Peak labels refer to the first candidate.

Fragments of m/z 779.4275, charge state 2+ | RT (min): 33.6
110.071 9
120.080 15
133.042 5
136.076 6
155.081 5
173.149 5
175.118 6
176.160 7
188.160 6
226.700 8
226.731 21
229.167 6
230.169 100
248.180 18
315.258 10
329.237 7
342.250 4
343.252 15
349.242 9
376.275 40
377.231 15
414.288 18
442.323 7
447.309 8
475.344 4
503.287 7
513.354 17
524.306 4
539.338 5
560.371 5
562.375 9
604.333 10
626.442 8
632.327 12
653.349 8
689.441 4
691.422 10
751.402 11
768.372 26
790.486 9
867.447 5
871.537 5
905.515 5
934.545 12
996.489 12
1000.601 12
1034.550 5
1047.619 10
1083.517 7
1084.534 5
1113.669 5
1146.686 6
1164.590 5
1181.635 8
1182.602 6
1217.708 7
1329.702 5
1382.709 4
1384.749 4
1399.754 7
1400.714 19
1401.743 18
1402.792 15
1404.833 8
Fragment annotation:
376.275 → y1+
475.344 → y2+
562.375 → y3+
691.422 → y4+
790.486 → y5+
905.515 → y6+
1034.550 → y7+
1181.635 → y8+
524.306 → b2+
653.349 → b3+
768.372 → b4+
867.447 → b5+
996.489 → b6+
1083.517 → b7+
1182.602 → b8+
1164.590 → b8-H2O+
349.242 → a1+
120.080 → imm. F
230.169 → cleaved tag
1084.534 → b7+ M+1
Leading candidate: (tmt)-FFEDVESVK(tmt), probability 0.99
Modified residues: a TMT 6/10/11-plex tag on the N-terminus and a TMT 6/10/11-plex tag on K9
Mass error: -5.6 ppm
Explained intensity: 42%
From protein: Syntaxin-121 (SYP121, Q9ZSD4)
Taxon: Arabidopsis thaliana
Residues the ladder does not order: none

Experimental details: The sample under study is from Arabidopsis thaliana. Experimental condition: material: whole seedlings. Proteins were subjected to digestion with trypsin. Acquisition: HCD on Q Exactive.